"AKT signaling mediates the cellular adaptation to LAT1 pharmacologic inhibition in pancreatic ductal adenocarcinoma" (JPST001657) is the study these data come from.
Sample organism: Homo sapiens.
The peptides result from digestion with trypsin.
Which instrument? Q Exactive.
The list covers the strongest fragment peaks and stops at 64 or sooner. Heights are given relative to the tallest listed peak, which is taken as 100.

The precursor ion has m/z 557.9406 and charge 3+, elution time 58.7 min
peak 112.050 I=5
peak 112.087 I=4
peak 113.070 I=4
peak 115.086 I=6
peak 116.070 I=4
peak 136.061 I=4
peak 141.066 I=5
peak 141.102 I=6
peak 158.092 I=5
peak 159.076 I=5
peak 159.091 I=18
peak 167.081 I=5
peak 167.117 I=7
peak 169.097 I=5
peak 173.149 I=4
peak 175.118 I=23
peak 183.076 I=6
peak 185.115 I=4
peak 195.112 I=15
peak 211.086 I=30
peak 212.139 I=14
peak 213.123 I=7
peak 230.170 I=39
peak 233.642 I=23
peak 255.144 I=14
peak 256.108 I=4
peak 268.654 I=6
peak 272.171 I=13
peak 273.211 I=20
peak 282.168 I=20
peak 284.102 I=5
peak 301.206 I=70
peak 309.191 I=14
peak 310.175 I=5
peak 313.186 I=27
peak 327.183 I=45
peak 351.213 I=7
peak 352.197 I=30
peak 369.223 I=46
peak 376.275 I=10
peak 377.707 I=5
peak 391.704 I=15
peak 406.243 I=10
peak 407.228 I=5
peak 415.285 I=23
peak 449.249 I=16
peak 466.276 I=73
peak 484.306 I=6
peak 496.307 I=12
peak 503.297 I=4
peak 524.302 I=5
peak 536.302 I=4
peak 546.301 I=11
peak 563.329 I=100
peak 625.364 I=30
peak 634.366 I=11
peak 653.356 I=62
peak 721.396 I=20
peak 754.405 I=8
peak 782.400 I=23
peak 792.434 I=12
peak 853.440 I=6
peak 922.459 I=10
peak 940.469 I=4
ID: [TMT6plex]-APS[Phospho]WEASAPPPPR
Estimated confidence: very high, 99%
Competing matches: none in contention
PTMs: a TMT 6/10/11-plex tag on the N-terminus and phosphorylation on S3
Elemental formula: C70[13C]4H112N18[15N]O23P
Calculated mass: 1670.8021 Da
Precursor error: -1.2 ppm
Matched intensity: 68%
Bonds covered: 9 of 12
Taxon: Homo sapiens
Neutral mass: 1670.800 Da
Residues the ladder does not order: P2-E5
Ions assigned: 112.09 R-17 immonium | 141.07 internal-AS-18 | 141.10 internal-AP-28 | 158.09 y1-17 | 159.08 internal-AS | 159.09 W immonium | 167.12 internal-PP-28 | 169.10 internal-AP | 175.12 y1 | 185.12 y3^2 | 195.11 internal-PP | 230.17 whole tag | 233.64 y4^2 | 255.14 y2-17 | 272.17 y2 | 273.21 a1 | 282.17 y5^2 | 301.21 b1 | 351.21 y3-18 | 352.20 y3-17 | 369.22 y3 | 449.25 y4-17 | 466.28 y4 | 546.30 y5-17 | 563.33 y5 | 634.37 y6 | 653.36 b4-98 | 721.40 y7 | 782.40 b5-98 | 792.43 y8 | 853.44 b6-98 | 940.47 b7-98